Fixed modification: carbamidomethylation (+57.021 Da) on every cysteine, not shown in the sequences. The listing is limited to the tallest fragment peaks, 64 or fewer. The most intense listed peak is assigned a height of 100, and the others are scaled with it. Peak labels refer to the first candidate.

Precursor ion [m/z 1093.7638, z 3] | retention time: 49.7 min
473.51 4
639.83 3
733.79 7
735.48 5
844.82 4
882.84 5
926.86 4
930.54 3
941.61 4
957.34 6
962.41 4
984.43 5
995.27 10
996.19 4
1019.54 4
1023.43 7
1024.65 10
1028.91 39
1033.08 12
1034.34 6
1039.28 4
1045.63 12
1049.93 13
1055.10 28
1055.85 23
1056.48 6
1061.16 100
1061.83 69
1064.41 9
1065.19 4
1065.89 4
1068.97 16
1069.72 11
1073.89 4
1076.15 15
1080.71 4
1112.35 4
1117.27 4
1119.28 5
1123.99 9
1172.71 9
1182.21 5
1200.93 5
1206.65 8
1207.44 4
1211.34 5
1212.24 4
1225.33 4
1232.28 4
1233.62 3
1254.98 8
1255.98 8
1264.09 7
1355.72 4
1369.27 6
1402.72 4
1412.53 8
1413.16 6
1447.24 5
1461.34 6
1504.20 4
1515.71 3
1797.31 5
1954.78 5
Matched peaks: 1024.65 y16²⁺, 1182.21 y19²⁺, 1033.08 y17-H3PO4²⁺, 1206.65 y20-H3PO4²⁺, 1954.78 b17-H3PO4, 1233.62 b21-H2O²⁺, 1504.20 b26-H3PO4²⁺, 1412.53 b24-NH3²⁺ or b24-H2O²⁺, 1061.16 precursor-H3PO4³⁺
Hits:
1. LSLNNDIFEADS(ph)DS(ph)DQQSDTKEDIS(ph)PR 0.20
2. LSLNNDIFEADS(ph)DS(ph)DQQS(ph)DTKEDISPR 0.15
3. LSLNNDIFEADS(ph)DSDQQS(ph)DTKEDIS(ph)PR 0.10
4. LSLNNDIFEADSDSDQQS(ph)DT(ph)KEDIS(ph)PR 0.05
The site of the modification is ambiguous.
Neutral mass: 3278.270 Da

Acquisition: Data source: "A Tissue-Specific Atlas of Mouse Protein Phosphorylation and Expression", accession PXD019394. This sample is of Mus musculus origin. The sample: run type: fraction series; material: testis; extract: phosphopeptides, SCX-IMAC enrichment; fraction: 2. Proteins were cut into peptides with trypsin. Fragment spectra were generated by CID and measured on LTQ Orbitrap. Expect fragment mass errors of up to 0.5 m/z.